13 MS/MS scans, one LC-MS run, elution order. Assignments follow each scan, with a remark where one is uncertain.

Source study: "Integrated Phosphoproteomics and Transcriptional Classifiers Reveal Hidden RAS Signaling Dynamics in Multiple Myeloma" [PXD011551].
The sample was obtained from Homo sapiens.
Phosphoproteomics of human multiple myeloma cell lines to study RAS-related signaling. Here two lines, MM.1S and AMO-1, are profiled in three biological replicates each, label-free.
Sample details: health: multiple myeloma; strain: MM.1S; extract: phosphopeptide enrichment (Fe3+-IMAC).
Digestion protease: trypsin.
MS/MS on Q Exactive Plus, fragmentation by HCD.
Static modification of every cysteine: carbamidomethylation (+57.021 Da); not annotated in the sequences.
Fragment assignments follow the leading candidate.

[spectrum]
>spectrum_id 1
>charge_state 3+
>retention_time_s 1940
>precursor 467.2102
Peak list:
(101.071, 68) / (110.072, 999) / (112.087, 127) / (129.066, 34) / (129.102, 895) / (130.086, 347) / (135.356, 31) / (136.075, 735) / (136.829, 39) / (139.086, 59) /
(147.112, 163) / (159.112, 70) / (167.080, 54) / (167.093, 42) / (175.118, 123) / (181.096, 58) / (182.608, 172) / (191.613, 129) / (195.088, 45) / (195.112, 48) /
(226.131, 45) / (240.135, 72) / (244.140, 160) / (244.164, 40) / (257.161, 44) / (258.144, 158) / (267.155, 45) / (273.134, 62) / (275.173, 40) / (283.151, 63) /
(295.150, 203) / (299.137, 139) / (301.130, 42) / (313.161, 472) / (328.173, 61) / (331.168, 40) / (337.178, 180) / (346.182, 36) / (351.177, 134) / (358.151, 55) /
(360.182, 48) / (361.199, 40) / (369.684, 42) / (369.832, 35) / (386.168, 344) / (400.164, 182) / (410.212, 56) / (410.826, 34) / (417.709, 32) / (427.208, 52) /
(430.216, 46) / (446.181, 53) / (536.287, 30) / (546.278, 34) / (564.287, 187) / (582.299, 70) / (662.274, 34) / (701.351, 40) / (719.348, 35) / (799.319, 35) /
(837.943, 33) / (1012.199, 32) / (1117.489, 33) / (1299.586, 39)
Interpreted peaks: 147.112 is y1 +K, 275.173 is y2 +Q, 369.684 is y5(2+) +HYY, 244.140 is b2 +RS, 662.274 is b6, 799.319 is b7 +H, 400.164 is b7(2+), 129.102 is y1-H2O, 130.086 is y1-NH3, 257.161 is y2-H2O, 258.144 is y2-NH3, 226.131 is b2-H2O, 313.161 is b3-H3PO4, 410.212 is b4-H3PO4, 564.287 is b6-H3PO4, 701.351 is b7-H3PO4, 351.177 is b7-H3PO4(2+), 167.093 is internal-GH-CO, 195.088 is internal-GH, 195.112 is internal-PP, 273.134 is internal-HY-CO, 301.130 is internal-HY, 358.151 is internal-GHY, 101.071 is immonium Q, 110.072 is immonium H, 112.087 is immonium R-NH3, 136.075 is immonium Y
Best match: RSS(ph)PPGHYYQK
Reliability: fairly high
Other possibilities: none
Calculated mass: 1398.6082 Da | Share of listed intensity explained: 67% | Cleavages seen: 5 of 10

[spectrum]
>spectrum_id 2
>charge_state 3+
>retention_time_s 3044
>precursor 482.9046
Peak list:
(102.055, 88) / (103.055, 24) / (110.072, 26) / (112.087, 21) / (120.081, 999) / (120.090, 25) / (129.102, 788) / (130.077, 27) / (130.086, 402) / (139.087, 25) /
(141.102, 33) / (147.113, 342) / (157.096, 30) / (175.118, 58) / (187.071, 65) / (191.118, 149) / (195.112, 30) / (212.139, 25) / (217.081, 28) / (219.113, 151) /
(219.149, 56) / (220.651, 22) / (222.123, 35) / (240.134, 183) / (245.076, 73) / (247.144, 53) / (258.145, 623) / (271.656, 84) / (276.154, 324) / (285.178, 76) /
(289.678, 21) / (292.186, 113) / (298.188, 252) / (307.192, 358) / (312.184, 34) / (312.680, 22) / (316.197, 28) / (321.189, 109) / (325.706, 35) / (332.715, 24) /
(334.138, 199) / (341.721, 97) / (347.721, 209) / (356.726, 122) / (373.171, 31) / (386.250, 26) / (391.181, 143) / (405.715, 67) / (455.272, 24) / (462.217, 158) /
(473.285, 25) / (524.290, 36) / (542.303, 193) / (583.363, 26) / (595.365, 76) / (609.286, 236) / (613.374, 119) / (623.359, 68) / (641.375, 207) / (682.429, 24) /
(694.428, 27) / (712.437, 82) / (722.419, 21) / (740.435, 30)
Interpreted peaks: 147.113 is y1 +K, 276.154 is y2 +E, 391.181 is y3 +D, 462.217 is y4 +A, 609.286 is y5 +F, 386.250 is b3 +TKR, 473.285 is b4 +S, 129.102 is y1-H2O, 130.086 is y1-NH3, 258.145 is y2-H2O, 373.171 is y3-H2O, 212.139 is b2-H2O, 455.272 is b4-H2O, 542.303 is b5-H3PO4, 271.656 is b5-H3PO4(2+), 641.375 is b6-H3PO4, 321.189 is b6-H3PO4(2+), 740.435 is b7-H3PO4, 187.071 is internal-AD, 191.118 is internal-FA-CO, 217.081 is internal-DE-CO, 219.113 is internal-FA, 219.149 is internal-VF-CO, 245.076 is internal-DE, 247.144 is internal-VF, 334.138 is internal-FAD, 102.055 is immonium E, 112.087 is immonium R-NH3, 120.081 is immonium F
Best match: TKRSS(ph)VVFADEK
Reliability: fairly high
Other possibilities: TKRS(ph)SVVFADEK (very low)
The site of the modification is ambiguous.
Calculated mass: 1445.6916 Da | Share of listed intensity explained: 70% | Cleavages seen: 7 of 11

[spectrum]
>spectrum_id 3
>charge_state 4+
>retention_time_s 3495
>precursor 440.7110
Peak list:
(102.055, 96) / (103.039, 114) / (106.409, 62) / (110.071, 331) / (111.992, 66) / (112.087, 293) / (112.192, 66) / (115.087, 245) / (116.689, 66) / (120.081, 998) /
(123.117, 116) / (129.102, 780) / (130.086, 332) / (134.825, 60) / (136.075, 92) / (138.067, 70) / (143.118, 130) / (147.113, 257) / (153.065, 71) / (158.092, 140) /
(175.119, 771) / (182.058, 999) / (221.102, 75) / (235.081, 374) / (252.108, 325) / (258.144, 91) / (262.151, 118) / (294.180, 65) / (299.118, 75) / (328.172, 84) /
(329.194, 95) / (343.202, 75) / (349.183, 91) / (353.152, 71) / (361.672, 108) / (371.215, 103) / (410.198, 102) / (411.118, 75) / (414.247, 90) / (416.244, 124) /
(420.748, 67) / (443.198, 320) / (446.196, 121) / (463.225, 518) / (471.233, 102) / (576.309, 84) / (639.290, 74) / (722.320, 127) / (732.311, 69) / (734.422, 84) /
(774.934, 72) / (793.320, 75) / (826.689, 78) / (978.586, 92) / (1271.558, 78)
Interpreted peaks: 175.119 is y1 +R, 262.151 is y2 +S, 349.183 is y3 +S, 463.225 is y4 +N, 576.309 is y5 +L, 252.108 is b2 +NH, 639.290 is b6, 158.092 is y1-NH3, 446.196 is y4-NH3, 235.081 is b2-NH3, 361.672 is b7-H3PO4(2+), 410.198 is b8-H3PO4(2+), 294.180 is internal-PPV, 110.071 is immonium H, 112.087 is immonium R-NH3
Best match: NHSGSRT(ph)PPVALNSSR
Reliability: low
Other possibilities: NHS(ph)GSRTPPVALNSSR (very low); NHSGS(ph)RTPPVALNSSR (very low)
The site of the modification is ambiguous.

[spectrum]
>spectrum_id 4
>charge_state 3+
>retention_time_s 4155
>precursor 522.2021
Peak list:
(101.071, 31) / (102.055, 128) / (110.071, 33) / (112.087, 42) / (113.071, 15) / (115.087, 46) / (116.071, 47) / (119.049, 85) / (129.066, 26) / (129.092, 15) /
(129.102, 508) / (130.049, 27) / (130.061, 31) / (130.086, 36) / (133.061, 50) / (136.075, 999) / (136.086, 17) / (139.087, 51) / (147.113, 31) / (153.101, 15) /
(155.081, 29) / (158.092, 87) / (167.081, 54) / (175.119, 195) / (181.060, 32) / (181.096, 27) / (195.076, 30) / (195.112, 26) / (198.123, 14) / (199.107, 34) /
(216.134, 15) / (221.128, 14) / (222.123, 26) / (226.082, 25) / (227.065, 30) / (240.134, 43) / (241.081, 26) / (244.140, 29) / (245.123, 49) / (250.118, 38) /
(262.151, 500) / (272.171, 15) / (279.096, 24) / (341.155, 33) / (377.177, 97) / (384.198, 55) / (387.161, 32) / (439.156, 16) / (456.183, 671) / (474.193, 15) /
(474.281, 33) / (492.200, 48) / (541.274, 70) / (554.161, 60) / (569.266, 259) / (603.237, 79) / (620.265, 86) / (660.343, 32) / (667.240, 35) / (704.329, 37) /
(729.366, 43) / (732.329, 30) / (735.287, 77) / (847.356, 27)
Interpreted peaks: 175.119 is y1 +R, 262.151 is y2 +S, 377.177 is y3 +D, 492.200 is y4 +D, 620.265 is y5 +Q, 735.287 is y6 +D, 554.161 is b4, 667.240 is b5 +L, 158.092 is y1-NH3, 244.140 is y2-H2O, 245.123 is y2-NH3, 474.193 is y4-H2O, 603.237 is y5-NH3, 341.155 is b3-H3PO4, 456.183 is b4-H3PO4, 569.266 is b5-H3PO4, 732.329 is b6-H3PO4, 847.356 is b7-H3PO4, 279.096 is internal-YD, 387.161 is internal-RDD, 101.071 is immonium Q, 112.087 is immonium R-NH3, 136.075 is immonium Y
Best match: S(ph)RDDLYDQDDSR
Reliability: high
Other possibilities: none
Calculated mass: 1563.5839 Da | Share of listed intensity explained: 65% | Cleavages seen: 8 of 11

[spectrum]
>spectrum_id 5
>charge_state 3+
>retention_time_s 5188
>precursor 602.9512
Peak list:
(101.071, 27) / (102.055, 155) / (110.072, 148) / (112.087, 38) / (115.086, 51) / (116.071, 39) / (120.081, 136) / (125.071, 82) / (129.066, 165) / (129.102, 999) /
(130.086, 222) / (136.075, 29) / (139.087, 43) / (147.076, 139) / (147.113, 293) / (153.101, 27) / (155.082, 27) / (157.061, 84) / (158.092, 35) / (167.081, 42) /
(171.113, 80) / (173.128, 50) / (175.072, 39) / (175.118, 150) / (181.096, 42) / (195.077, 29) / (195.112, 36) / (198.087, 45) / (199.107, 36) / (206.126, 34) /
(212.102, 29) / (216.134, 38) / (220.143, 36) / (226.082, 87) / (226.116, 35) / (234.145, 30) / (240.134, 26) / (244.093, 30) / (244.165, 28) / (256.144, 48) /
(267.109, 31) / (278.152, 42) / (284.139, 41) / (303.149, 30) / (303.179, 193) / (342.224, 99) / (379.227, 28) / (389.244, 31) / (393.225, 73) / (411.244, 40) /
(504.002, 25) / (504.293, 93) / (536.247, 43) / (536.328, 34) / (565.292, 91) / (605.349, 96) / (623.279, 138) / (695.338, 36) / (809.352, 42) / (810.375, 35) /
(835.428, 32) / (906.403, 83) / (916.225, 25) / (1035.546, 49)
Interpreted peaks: 147.113 is y1 +K, 278.152 is y2 +M, 536.247 is y5 +GSN, 623.279 is y6 +S, 809.352 is y7 +W, 906.403 is y8 +P, 342.224 is b3 +RGK, 220.143 is b4(2+) +P, 536.328 is b5 +P, 129.102 is y1-H2O, 130.086 is y1-NH3, 605.349 is b6-H3PO4, 303.179 is b6-H3PO4(2+), 112.087 is immonium R-NH3
Best match: RGKPPS(ph)PTPWSGSNMK
Reliability: fairly high
Other possibilities: RGKPPSPT(ph)PWSGSNMK (very low)
The site of the modification is ambiguous.
Calculated mass: 1805.8284 Da | Share of listed intensity explained: 46% | Cleavages seen: 9 of 15

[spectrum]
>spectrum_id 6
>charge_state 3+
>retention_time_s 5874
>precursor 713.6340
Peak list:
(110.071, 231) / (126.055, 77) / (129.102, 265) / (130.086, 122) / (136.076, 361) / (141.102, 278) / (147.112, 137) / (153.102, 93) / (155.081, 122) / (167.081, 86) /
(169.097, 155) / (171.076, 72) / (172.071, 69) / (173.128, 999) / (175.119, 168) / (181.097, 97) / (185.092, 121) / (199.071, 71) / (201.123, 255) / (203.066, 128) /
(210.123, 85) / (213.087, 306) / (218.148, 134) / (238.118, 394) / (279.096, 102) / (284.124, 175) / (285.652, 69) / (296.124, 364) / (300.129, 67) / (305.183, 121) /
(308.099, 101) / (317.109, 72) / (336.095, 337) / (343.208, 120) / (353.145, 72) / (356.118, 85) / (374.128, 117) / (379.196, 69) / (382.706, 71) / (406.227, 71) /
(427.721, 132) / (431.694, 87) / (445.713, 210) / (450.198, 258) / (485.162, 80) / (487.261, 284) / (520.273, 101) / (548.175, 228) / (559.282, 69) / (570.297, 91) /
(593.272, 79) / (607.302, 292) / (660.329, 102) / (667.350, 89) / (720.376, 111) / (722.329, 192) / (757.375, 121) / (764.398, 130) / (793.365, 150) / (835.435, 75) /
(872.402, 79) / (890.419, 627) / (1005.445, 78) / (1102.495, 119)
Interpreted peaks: 147.112 is y1 +K, 218.148 is y2 +A, 305.183 is y3 +S, 406.227 is y4 +T, 520.273 is y6 +GG, 607.302 is y7 +S, 722.329 is y8 +D, 793.365 is y9 +A, 890.419 is y10 +P, 445.713 is y10(2+), 1005.445 is y11 +D, 1102.495 is y12 +P, 201.123 is b2 +SL, 129.102 is y1-H2O, 130.086 is y1-NH3, 872.402 is y10-H2O, 593.272 is y13-H3PO4(2+), 173.128 is a2, 284.124 is internal-DPA, 300.129 is internal-NGQ, 317.109 is internal-SDN, 336.095 is internal-PGT(ph), 374.128 is internal-SDNG, 548.175 is internal-PGT(ph)PD
Best match: SLSDNGQPGT(ph)PDPADSGGTSAK
Reliability: fairly high
Other possibilities: none
Calculated mass: 2137.8801 Da | Share of listed intensity explained: 47% | Cleavages seen: 12 of 21

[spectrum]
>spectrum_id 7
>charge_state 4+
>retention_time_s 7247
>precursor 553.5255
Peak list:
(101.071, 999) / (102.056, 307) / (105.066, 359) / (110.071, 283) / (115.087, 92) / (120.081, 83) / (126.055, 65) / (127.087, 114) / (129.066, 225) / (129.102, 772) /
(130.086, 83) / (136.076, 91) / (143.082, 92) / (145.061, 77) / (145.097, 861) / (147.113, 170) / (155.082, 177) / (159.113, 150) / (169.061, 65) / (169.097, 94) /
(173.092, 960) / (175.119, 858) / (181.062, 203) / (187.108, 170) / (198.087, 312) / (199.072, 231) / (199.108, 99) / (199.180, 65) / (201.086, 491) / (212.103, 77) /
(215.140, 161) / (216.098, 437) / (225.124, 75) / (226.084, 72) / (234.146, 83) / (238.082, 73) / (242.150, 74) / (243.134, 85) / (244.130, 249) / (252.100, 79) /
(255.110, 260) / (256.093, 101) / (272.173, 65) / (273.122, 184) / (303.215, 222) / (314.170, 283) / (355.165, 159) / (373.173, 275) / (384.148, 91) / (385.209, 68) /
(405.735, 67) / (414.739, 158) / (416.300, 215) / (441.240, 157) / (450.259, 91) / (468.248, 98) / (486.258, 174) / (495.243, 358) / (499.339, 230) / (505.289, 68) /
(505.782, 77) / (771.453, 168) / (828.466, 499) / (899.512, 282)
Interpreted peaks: 175.119 is y1 +R, 303.215 is y2 +K, 416.300 is y3 +L, 173.092 is b2 +TA, 244.130 is b3 +A, 373.173 is b4 +E, 486.258 is b5 +L, 499.339 is y4-H3PO4, 771.453 is y7-H3PO4, 828.466 is y8-H3PO4, 414.739 is y8-H3PO4(2+), 899.512 is y9-H3PO4, 450.259 is y9-H3PO4(2+), 155.082 is b2-H2O, 355.165 is b4-H2O, 468.248 is b5-H2O, 145.097 is a2, 255.110 is internal-SQG-H2O, 273.122 is internal-SQG, 314.170 is internal-AEL, 385.209 is internal-AAEL, 101.071 is immonium Q, 102.056 is immonium E
Best match: TAAELLQSQGSQAGGSQT(ph)LKR
Reliability: medium
Other possibilities: TAAELLQSQGSQAGGS(ph)QTLKR (very low)
The site of the modification is ambiguous.

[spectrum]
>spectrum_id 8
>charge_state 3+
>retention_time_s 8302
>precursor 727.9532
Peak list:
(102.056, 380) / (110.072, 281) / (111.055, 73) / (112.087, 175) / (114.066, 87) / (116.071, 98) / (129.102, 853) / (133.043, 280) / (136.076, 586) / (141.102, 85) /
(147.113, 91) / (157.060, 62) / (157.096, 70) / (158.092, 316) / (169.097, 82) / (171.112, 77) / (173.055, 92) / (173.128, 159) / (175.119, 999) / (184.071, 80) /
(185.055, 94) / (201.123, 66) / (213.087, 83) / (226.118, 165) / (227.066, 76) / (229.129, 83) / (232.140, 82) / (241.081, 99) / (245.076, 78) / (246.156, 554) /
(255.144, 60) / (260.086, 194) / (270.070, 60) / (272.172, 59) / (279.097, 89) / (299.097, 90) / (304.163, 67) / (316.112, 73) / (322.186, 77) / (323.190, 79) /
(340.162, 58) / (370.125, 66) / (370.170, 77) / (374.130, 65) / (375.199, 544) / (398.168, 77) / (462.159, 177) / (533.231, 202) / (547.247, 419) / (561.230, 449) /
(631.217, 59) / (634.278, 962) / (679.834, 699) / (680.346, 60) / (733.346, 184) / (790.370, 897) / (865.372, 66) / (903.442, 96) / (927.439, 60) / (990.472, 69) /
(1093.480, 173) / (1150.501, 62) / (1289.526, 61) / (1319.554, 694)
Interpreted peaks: 175.119 is y1 +R, 246.156 is y2 +A, 375.199 is y3 +E, 547.247 is y5 +GD, 634.278 is y6 +S, 733.346 is y7 +V, 790.370 is y8 +G, 903.442 is y9 +L, 1150.501 is y11 +CS, 279.097 is b2 +YD, 158.092 is y1-NH3, 229.129 is y2-NH3, 462.159 is b5-H3PO4, 561.230 is b6-H3PO4, 129.102 is internal-GV-CO, 157.096 is internal-GV, 171.112 is internal-LG, 173.055 is internal-GD, 173.128 is internal-SL-CO, 201.123 is internal-SL, 227.066 is internal-DE-H2O, 245.076 is internal-DE, 260.086 is internal-SGD, 316.112 is internal-DEA, 374.130 is internal-SNGD, 102.056 is immonium E, 112.087 is immonium R-NH3, 133.043 is immonium C(cam), 136.076 is immonium Y
Best match: YDS(ph)GGVSNGDCSLGVSGDEAR
Reliability: fairly high
Other possibilities: none
Calculated mass: 2180.8318 Da | Share of listed intensity explained: 67% | Cleavages seen: 10 of 20

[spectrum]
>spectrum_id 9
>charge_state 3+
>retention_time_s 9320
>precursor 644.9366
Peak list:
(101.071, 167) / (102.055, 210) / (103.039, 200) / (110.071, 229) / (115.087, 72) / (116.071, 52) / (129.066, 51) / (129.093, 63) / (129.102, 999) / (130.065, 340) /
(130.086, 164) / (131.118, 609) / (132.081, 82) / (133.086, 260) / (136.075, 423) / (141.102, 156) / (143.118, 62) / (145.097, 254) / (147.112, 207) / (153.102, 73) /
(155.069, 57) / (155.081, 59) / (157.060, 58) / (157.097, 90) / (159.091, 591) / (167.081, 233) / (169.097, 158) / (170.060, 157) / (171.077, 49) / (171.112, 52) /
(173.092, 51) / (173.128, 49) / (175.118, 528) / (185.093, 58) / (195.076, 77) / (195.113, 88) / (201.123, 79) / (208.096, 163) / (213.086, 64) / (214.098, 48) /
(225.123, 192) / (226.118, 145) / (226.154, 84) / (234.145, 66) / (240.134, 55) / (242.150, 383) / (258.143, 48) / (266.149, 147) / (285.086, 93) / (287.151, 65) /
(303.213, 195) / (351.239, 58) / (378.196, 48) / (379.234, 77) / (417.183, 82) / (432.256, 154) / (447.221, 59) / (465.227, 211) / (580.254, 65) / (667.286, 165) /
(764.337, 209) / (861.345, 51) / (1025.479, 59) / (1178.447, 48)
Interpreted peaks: 147.112 is y1 +K, 234.145 is y2 +S, 378.196 is y4 +GS, 465.227 is y5 +S, 580.254 is y6 +D, 667.286 is y7 +S, 764.337 is y8 +P, 242.150 is b2 +LQ, 129.102 is y1-H2O, 130.086 is y1-NH3, 447.221 is y5-H2O, 417.183 is y9-H3PO4(2+), 225.123 is b2-NH3, 101.071 is immonium Q, 159.091 is immonium W
Best match: LQWDGSSDLS(ph)PSDSGSSK
Reliability: high
Other possibilities: none
Calculated mass: 1931.7786 Da | Share of listed intensity explained: 36% | Cleavages seen: 8 of 17

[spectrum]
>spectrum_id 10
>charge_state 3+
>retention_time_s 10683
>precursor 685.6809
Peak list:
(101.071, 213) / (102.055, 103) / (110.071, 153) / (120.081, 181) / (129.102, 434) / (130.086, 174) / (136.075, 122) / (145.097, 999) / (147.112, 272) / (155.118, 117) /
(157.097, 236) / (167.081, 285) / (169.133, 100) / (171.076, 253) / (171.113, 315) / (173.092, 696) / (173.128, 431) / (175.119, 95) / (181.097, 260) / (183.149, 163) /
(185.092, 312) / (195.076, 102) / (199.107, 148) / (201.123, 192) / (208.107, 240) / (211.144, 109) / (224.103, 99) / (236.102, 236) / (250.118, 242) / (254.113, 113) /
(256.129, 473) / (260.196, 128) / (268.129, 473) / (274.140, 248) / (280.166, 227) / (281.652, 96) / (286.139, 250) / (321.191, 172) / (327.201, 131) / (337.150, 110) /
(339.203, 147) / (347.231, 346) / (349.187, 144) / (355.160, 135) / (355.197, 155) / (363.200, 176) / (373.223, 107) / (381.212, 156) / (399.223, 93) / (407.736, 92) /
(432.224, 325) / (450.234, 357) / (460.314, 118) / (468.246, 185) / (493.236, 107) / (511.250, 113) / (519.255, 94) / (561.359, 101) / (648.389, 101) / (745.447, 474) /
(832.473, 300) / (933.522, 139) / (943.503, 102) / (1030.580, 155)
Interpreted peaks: 147.112 is y1 +K, 260.196 is y2 +L, 347.231 is y3 +S, 460.314 is y4 +L, 561.359 is y5 +T, 648.389 is y6 +S, 745.447 is y7 +P, 373.223 is y7(2+), 832.473 is y8 +S, 933.522 is y9 +T, 1030.580 is y10 +P, 173.092 is b2 +TA, 274.140 is b3 +T, 129.102 is y1-H2O, 130.086 is y1-NH3, 407.736 is y8-H2O(2+), 256.129 is b3-H2O, 355.197 is b4-H2O, 145.097 is a2, 268.129 is internal-PTS-H2O, 286.139 is internal-PTS, 399.223 is internal-SPLT
Best match: TATVSSPLTS(ph)PTSPSTLSLK
Reliability: low
Other possibilities: TATVSS(ph)PLTSPTSPSTLSLK (very low); TATVSSPLT(ph)SPTSPSTLSLK (very low); TATVS(ph)SPLTSPTSPSTLSLK (very low)
The site of the modification is ambiguous.

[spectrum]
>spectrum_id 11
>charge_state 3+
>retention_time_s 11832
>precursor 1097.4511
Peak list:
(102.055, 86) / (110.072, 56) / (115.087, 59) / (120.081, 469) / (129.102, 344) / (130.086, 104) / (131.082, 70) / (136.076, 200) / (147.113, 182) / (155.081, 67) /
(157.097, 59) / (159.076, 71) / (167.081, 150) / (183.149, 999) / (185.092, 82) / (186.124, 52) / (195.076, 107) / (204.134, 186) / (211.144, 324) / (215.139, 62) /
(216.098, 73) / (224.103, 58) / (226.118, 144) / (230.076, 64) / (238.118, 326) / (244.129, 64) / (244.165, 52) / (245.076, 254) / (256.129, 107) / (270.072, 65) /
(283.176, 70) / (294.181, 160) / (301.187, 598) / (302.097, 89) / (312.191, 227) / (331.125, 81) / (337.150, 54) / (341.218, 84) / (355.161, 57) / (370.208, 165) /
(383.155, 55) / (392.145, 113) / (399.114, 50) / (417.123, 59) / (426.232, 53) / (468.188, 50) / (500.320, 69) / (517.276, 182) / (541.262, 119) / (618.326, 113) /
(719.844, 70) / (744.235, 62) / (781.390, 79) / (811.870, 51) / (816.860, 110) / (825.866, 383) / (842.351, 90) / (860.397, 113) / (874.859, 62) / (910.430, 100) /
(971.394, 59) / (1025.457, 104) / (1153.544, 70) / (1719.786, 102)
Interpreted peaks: 147.113 is y1 +K, 204.134 is y2 +G, 301.187 is y3 +P, 468.188 is y4 +S(ph), 159.076 is b2 +AS, 256.129 is b3 +P, 129.102 is y1-H2O, 130.086 is y1-NH3, 186.124 is y2-H2O, 283.176 is y3-H2O, 370.208 is y4-H3PO4, 517.276 is y5-H3PO4, 618.326 is y6-H3PO4, 781.390 is y7-H3PO4, 910.430 is y8-H3PO4, 1025.457 is y9-H3PO4, 1153.544 is y10-H3PO4, 719.844 is y13-H3PO4(2+), 238.118 is b3-H2O, 131.082 is a2, 294.181 is internal-PIT-H2O, 302.097 is internal-DGE, 312.191 is internal-PIT, 331.125 is internal-TND, 392.145 is internal-DEF, 417.123 is internal-DGED, 426.232 is internal-PITN, 541.262 is internal-PITND, 102.055 is immonium E, 120.081 is immonium F, 136.076 is immonium Y
Best match: ASPITNDGEDEFVPS(ph)DGLDKDEYTFS(ph)PGK
Reliability: medium
Other possibilities: ASPIT(ph)NDGEDEFVPSDGLDKDEYTFS(ph)PGK (very low)
The site of the modification is ambiguous.

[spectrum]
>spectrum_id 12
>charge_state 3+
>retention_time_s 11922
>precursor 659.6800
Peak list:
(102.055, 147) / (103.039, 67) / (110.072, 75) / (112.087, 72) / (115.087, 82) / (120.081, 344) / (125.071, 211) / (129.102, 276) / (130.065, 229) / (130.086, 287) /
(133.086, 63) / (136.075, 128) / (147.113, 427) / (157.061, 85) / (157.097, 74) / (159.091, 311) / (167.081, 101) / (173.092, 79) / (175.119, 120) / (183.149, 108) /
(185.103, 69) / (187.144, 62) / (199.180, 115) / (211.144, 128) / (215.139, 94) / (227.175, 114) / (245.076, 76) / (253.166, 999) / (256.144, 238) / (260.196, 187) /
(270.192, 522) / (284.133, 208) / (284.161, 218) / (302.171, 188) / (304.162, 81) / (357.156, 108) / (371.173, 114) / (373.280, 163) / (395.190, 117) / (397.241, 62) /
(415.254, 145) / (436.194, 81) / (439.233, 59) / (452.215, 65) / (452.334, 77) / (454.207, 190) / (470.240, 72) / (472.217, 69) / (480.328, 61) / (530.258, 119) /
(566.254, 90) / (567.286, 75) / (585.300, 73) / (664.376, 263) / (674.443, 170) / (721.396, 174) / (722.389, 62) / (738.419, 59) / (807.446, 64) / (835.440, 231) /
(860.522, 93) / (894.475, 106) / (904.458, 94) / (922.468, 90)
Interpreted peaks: 147.113 is y1 +K, 260.196 is y2 +I, 373.280 is y3 +L, 187.144 is y3(2+), 674.443 is y6 +STI, 860.522 is y7 +W, 270.192 is b2 +IR, 480.328 is b4 +PL, 129.102 is y1-H2O, 130.086 is y1-NH3, 253.166 is b2-NH3, 175.119 is b3-H2O(2+), 664.376 is b6-H3PO4, 721.396 is b7-H3PO4, 835.440 is b8-H3PO4, 922.468 is b9-H3PO4, 452.334 is a4, 183.149 is internal-PL-CO, 199.180 is internal-IL-CO, 211.144 is internal-PL, 215.139 is internal-TI, 227.175 is internal-IL, 284.161 is internal-STI-H2O, 302.171 is internal-STI, 371.173 is internal-SPW, 415.254 is internal-STIL, 472.217 is internal-PWST, 585.300 is internal-PWSTI, 112.087 is immonium R-NH3, 159.091 is immonium W
Best match: IRPLS(ph)DGNSPWSTILIK
Reliability: fairly high
Other possibilities: none
Calculated mass: 1976.0132 Da | Share of listed intensity explained: 61% | Cleavages seen: 7 of 16

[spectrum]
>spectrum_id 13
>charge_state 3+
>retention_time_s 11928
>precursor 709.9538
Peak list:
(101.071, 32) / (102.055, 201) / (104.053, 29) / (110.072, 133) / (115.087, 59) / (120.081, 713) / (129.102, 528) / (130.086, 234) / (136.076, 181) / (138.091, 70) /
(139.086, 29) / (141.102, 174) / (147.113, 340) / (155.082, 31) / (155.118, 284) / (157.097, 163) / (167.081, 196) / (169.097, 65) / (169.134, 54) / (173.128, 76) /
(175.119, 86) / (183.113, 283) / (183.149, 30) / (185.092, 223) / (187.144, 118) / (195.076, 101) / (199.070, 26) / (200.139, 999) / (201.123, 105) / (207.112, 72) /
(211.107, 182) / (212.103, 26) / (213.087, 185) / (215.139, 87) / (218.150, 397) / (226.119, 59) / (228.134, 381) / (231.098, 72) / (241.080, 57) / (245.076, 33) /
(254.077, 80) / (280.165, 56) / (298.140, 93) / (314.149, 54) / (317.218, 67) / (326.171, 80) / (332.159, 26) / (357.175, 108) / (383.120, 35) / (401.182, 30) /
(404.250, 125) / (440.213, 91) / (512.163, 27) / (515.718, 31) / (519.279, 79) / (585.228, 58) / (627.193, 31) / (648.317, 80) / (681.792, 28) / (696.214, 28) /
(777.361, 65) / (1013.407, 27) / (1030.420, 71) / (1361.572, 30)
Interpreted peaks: 147.113 is y1 +K, 218.150 is y2 +A, 317.218 is y3 +V, 404.250 is y4 +S, 519.279 is y5 +D, 648.317 is y6 +E, 777.361 is y7 +E, 228.134 is b2 +NL, 357.175 is b3 +E, 129.102 is y1-H2O, 130.086 is y1-NH3, 201.123 is y2-NH3, 211.107 is b2-NH3, 440.213 is b4-H2O, 200.139 is a2, 187.144 is internal-TL-CO, 213.087 is internal-ET-H2O, 215.139 is internal-TL, 231.098 is internal-ET, 245.076 is internal-DE, 102.055 is immonium E, 120.081 is immonium F
Best match: NLETLPS(ph)FSS(ph)DEEDSVAK
Reliability: very low
Other possibilities: NLETLPS(ph)FS(ph)SDEEDSVAK (very low); NLET(ph)LPSFS(ph)SDEEDSVAK (very low); NLETLPSFS(ph)S(ph)DEEDSVAK (very low)
The site of the modification is ambiguous.